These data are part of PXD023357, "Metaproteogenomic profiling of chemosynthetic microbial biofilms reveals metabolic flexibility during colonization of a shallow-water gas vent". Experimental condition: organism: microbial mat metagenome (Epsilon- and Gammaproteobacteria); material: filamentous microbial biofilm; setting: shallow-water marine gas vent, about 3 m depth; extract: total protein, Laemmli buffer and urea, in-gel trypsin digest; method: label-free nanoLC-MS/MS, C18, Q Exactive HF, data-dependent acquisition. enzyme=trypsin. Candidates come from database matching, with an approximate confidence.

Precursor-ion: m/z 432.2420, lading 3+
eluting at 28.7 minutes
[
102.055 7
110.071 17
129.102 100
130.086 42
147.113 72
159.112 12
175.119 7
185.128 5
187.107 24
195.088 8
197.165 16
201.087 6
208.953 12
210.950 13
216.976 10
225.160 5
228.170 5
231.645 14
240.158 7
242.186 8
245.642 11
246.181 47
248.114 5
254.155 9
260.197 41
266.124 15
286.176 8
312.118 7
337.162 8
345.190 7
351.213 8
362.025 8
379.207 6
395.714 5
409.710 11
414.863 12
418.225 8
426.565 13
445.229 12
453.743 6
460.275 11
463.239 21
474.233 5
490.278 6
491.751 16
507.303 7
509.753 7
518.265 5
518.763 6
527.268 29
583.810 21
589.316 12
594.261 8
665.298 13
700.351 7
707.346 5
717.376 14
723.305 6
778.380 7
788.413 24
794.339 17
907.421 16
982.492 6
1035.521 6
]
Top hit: KIAGHAQEAEIK
Probability: 99%
Elemental formula: C56H95N17O18 | Theoretical neutral mass: 1293.7041 Da | Mass error: +0.1 ppm | Share of listed intensity explained: 68% | Bond coverage: 11 of 11 | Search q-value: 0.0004 | Order not shown by the fragments: none
Peaks accounted for:
102.06  E immonium
110.07  H immonium
129.10  y1-H2O
130.09  y1-NH3
147.11  y1
185.13  int IA
195.09  int GH
201.09  int EA
225.16  b2-NH3
242.19  b2
245.64  b5-NH3 2+
254.16  b5 2+
260.20  y2
266.12  int AGH
337.16  int HAQ
345.19  b7-NH3 2+
379.21  int IAGH
409.71  b8-NH3 2+
418.23  b8 2+
426.57  precursor-NH3 3+
445.23  b9-NH3 2+
453.74  b9 2+
460.28  y4
463.24  y8 2+
490.28  b5-NH3
491.75  y9 2+
507.30  b5
509.75  b10-NH3 2+
518.27  b10 2+
518.76  b10 2+ iso1
527.27  y10 2+
583.81  y11 2+
589.32  y5
700.35  y6-NH3
717.38  y6
788.41  y7
982.49  y9
1035.52  b10